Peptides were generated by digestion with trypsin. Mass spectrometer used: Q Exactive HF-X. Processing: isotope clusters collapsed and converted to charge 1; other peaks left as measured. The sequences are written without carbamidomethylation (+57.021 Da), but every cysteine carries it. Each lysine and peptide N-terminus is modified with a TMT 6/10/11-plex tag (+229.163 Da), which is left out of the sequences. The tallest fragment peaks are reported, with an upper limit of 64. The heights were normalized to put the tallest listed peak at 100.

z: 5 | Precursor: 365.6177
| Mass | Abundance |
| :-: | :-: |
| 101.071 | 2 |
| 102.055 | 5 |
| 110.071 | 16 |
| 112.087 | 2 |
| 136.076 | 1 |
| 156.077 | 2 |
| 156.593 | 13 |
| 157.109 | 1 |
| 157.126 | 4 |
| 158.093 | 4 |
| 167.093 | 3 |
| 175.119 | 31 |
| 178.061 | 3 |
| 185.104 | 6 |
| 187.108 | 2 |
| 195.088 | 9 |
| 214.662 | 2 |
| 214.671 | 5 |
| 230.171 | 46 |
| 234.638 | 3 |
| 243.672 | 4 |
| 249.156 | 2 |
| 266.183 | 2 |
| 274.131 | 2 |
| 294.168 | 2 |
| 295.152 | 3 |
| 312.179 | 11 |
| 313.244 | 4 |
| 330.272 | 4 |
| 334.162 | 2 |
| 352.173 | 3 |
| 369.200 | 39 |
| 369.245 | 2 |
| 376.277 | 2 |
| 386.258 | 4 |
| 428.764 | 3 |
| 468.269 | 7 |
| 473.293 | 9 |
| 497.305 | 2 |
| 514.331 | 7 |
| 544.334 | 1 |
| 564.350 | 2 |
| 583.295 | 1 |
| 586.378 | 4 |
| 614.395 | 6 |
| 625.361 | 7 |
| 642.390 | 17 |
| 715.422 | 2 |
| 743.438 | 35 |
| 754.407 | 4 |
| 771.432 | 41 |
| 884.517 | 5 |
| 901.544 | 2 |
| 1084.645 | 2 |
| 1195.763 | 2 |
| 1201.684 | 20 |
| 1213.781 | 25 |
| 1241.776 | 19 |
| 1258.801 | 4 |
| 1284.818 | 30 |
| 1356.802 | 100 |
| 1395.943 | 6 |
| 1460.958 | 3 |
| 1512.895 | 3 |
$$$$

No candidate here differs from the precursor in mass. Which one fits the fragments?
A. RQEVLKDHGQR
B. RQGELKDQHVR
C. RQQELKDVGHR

RQQELKDVGHR, choice C. Matched b and y ions by option: 2 for A, 2 for B and 15 for C.

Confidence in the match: almost certain
Fragment assignments:
- 101.071: immonium Q
- 102.055: immonium E
- 110.071: immonium H
- 112.087: immonium R-NH3
- 156.593: y2++
- 157.109: y1-H2O
- 158.093: y1-NH3
- 167.093: GH-CO internal
- 175.119: y1
- 185.104: y3++
- 195.088: GH internal
- 230.171: cleaved tag
- 234.638: y4++
- 249.156: b2-NH3++
- 294.168: y2-H2O
- 295.152: y2-NH3
- 312.179: y2
- 352.173: y3-NH3
- 369.200: y3
- 468.269: y4
- 473.293: KD internal
- 497.305: b2-NH3
- 514.331: b2
- 583.295: y5
- 586.378: LKD internal
- 614.395: a3
- 625.361: b3-NH3
- 642.390: b3
- 715.422: ELKD internal
- 743.438: a4
- 754.407: b4-NH3
- 771.432: b4
- 884.517: b5
- 1213.781: a6
- 1241.776: b6
- 1356.802: b7
- 1512.895: b9